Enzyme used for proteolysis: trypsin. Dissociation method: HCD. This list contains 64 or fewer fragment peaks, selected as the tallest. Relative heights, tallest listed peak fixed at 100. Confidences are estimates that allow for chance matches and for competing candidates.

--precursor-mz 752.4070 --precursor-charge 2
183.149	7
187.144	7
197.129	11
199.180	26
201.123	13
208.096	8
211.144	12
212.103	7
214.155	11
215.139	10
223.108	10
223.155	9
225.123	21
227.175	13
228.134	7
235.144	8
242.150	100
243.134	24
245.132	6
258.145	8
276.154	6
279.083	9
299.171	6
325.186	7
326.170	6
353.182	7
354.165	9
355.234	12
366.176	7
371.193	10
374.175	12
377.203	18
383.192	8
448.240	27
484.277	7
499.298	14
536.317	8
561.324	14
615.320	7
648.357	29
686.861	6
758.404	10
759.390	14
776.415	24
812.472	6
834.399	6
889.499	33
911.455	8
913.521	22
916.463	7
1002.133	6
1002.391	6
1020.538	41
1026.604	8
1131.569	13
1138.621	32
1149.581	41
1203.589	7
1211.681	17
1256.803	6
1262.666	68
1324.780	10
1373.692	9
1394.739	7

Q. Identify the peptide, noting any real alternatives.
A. {"LQLEMLQSLATEK": "99%"}

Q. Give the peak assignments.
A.
- y2, 276.154
- y3, 377.203
- y4, 448.240
- y5, 561.324
- y6, 648.357
- y7, 776.415
- y8, 889.499
- y9, 1020.538
- y10, 1149.581
- y11, 1262.666
- b2, 242.150
- b3, 355.234
- b4, 484.277
- b5, 615.320
- y2-H2O, 258.145
- y7-H2O, 758.404
- y7-NH3, 759.390
- y10-H2O, 1131.569
- y12-NH3, 1373.692
- y12-H2O^2, 686.861
- b2-NH3, 225.123
- a2, 214.155
- int(SL), 201.123
- int(LE-CO), 215.139
- int(LE), 243.134
- int(ML), 245.132
- int(QLE-H2O), 353.182
- int(QLE), 371.193
- int(LEM), 374.175
Likely interfering peptide: LLETAM[Oxidation]QELGQITGQKPQVR/3 at m/z 752.74, with b2 227.175, y4 499.298, y7 812.472, y8 913.521, y9 1026.604, y11 1211.681